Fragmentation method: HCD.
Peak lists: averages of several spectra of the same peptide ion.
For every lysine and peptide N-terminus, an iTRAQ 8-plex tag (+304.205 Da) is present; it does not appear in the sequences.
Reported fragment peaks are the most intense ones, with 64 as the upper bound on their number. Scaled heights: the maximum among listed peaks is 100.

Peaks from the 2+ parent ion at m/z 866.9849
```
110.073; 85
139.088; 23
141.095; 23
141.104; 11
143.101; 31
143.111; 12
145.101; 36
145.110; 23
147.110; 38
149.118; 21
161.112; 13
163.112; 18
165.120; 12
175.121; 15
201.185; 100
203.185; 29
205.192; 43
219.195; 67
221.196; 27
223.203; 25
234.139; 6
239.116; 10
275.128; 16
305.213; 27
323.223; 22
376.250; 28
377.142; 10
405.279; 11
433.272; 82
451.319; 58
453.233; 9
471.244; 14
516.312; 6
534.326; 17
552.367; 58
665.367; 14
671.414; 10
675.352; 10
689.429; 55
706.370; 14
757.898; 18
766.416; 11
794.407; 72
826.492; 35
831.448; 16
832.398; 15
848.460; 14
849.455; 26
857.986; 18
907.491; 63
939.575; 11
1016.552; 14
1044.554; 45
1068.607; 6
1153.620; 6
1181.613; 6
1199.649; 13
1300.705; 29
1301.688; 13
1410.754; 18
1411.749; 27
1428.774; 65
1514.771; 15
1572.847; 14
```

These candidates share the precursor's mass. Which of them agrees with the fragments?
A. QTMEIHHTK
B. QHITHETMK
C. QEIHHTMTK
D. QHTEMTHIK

A fits best. Matched fragment ions of the b and y series: 15 for A, 3 for B, 5 for C and 3 for D.

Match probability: 99%
Identified fragments:
m/z 110.07: imm H
m/z 433.27: b1
m/z 794.41: b4
m/z 907.49: b5
m/z 552.37: y2
m/z 451.32: y1
m/z 689.43: y3
m/z 1044.55: b6
m/z 826.49: y4
m/z 1300.71: y8
m/z 305.21: cleaved tag
m/z 857.99: p-H2O 2+
m/z 534.33: b2
m/z 275.13: HH internal
m/z 1016.55: a6
m/z 665.37: b3
m/z 1301.69: y8 iso1
m/z 1199.65: y7
m/z 405.28: a1
m/z 766.42: a4
m/z 939.58: y5
m/z 671.41: y3-H2O
m/z 239.12: HT internal
m/z 1181.61: b7
m/z 516.31: b2-H2O
m/z 1068.61: y6
m/z 1153.62: a7